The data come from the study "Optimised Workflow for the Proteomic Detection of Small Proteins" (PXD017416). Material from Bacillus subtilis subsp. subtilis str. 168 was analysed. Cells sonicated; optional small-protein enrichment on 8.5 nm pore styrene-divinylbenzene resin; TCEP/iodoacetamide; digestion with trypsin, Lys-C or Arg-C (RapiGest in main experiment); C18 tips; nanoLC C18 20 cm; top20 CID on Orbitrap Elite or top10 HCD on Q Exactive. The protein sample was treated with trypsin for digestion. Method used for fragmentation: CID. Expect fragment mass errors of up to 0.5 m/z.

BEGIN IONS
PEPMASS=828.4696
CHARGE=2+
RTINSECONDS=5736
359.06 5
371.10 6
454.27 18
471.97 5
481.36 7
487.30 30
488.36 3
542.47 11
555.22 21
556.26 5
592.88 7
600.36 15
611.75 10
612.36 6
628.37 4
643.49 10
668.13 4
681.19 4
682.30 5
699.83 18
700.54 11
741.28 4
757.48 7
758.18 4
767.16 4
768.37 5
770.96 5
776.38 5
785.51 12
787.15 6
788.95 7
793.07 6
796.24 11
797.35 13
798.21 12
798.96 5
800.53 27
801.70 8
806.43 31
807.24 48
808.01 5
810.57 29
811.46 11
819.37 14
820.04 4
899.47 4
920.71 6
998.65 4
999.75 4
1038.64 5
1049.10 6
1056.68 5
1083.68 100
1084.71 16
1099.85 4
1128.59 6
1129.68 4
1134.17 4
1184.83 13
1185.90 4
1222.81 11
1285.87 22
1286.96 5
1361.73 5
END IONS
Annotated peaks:
487.30 → y4
600.36 → y5 +I
800.53 → y7 +TV
1083.68 → y10 +PSV
542.47 → y10^2
1184.83 → y11 +T
592.88 → y11^2
1285.87 → y12 +T
643.49 → y12^2
699.83 → y13^2 +I
371.10 → b3 +[+43.0058]-VDI
1056.68 → b10
454.27 → b4-H2O
555.22 → b5-H2O
1038.64 → b10-H2O
819.37 → precursor-H2O^2
488.36 → y4+i
801.70 → y7+i
1084.71 → y10+i
1185.90 → y11+i
1286.96 → y12+i
Candidates, best first:
* [+43.0058]-VDITTPSVTVIPRSK | 85%
* something unlisted | 15%
Formula: C72H126N20O24; Monoisotopic mass: 1654.9254 Da; Explained intensity: 50%; Backbone bonds with an ion: 7 of 14; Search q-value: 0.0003; Source protein: Flagellar motor switch phosphatase FliY (fliY, P24073); Precursor neutral mass: 1654.925 Da; Order not shown by the fragments: V1-D2, P6-V8, T9-V10, P12-K15